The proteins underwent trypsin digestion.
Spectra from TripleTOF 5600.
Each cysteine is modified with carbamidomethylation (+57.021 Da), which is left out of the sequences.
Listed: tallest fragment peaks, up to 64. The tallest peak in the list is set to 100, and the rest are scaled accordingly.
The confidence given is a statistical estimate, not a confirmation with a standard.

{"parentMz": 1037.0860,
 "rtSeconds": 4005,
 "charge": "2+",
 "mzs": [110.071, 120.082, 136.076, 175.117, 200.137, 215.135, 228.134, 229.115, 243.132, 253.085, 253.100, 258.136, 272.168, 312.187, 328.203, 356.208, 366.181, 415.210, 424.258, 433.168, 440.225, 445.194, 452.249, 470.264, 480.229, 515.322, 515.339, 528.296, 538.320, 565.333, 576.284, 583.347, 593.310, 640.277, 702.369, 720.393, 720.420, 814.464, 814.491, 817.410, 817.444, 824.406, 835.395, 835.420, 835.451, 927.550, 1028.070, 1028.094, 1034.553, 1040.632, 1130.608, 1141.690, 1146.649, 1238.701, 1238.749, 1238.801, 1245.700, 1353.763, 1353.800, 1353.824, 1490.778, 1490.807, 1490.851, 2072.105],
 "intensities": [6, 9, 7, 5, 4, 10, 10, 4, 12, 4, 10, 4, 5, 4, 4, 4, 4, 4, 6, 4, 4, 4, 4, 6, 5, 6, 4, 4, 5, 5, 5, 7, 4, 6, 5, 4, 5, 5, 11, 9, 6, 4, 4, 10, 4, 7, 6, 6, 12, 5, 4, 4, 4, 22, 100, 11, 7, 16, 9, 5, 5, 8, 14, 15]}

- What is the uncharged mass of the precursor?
  A neutral mass of 2072.157 Da follows from (m/z − 1.00728) × 2.

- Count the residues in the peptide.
  Length: 19 residues.

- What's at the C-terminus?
  Arginine, written R.

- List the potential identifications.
  ELLNLHDPTLLGLEVAGLR (confident)

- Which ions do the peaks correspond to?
  y12 at 1238.749, y13 at 1353.763, y14 at 1490.851, b2 at 243.132, y8 at 814.491, int LN at 228.134, a2 at 215.135, b7 at 835.420, b7-H2O at 817.410, b5 at 583.347, y9 at 927.550, imm H at 110.071, y5 at 515.322, p-H2O²⁺ at 1028.094, b4 at 470.264, b5-H2O at 565.333, y1 at 175.117, y10 at 1040.632, int PTL at 312.187, b3 at 356.208, y3-NH3 at 328.203, int EV at 229.115, b6 at 720.393, int LN-CO at 200.137, b4-H2O at 452.249, y11 at 1141.690

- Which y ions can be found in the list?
  y1, y5, y8, y9, y10, y11, y12, y13 and y14.

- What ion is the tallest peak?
  Identity of m/z 1238.749: y12 - the last 12 residues (PTLLGLEVAGLR), charge 1+.

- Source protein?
  Exocyst complex component 3-like protein (Exoc3l1, Q8BI71), residues 652 to 670; number of other genes with the same peptide: 1.